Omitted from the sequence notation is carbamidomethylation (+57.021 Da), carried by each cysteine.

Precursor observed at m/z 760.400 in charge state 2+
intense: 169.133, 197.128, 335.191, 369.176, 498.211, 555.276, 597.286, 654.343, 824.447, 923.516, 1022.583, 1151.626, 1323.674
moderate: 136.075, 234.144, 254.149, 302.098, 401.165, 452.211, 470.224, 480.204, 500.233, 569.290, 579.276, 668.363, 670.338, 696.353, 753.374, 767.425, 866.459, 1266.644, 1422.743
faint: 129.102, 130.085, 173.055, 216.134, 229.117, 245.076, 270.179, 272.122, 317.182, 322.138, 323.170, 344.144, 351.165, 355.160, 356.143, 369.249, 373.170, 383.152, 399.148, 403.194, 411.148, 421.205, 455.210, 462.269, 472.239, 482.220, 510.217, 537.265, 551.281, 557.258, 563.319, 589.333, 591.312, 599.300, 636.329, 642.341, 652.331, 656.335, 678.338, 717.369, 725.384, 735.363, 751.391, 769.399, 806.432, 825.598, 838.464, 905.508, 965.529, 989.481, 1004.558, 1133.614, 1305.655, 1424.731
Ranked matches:
1. PVGDEVVGIVGYTSK, 99%
Calculated monoisotopic mass: 1518.7930 Da
Bond coverage: 12 of 14
Source protein: 5'-nucleotidase (NT5E, P21589)
Observed mass: 1518.785 Da
Order not fixed by the main ion series: G11-Y12, S14-K15
Peak annotations: 234.144 = y2 | 335.191 = y3 | 555.276 = y5 | 654.343 = y6 | 767.425 = y7 | 824.447 = y8 | 923.516 = y9 | 1022.583 = y10 | 1151.626 = y11 | 1266.644 = y12 | 1323.674 = y13 | 1422.743 = y14 | 197.128 = b2 | 254.149 = b3 | 369.176 = b4 | 597.286 = b6 | 696.353 = b7 | 753.374 = b8 | 866.459 = b9 | 965.529 = b10 | 129.102 = y1-18 | 130.085 = y1-17 | 216.134 = y2-18 | 317.182 = y3-18 | 537.265 = y5-18 | 636.329 = y6-18 | 806.432 = y8-18 | 905.508 = y9-18 | 1133.614 = y11-18 | 1305.655 = y13-18 | 351.165 = b4-18 | 480.204 = b5-18 | 579.276 = b6-18 | 678.338 = b7-18 | 735.363 = b8-18 | 169.133 = a2 | 569.290 = a6 | 668.363 = a7 | 725.384 = a8 | 838.464 = a9 | 751.391 = prec-18^2 | 173.055 = GD internal | 229.117 = EV internal | 245.076 = DE internal | 270.179 = VGI internal | 272.122 = VGD internal | 302.098 = GDE internal | 322.138 = GYT internal | 344.144 = DEV internal | 369.249 = VVGI internal | 401.165 = VGDE internal | 421.205 = VGYT internal | 136.075 = Imm-Y

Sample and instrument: The sample material stems from Homo sapiens. Note that fragmentation was by HCD.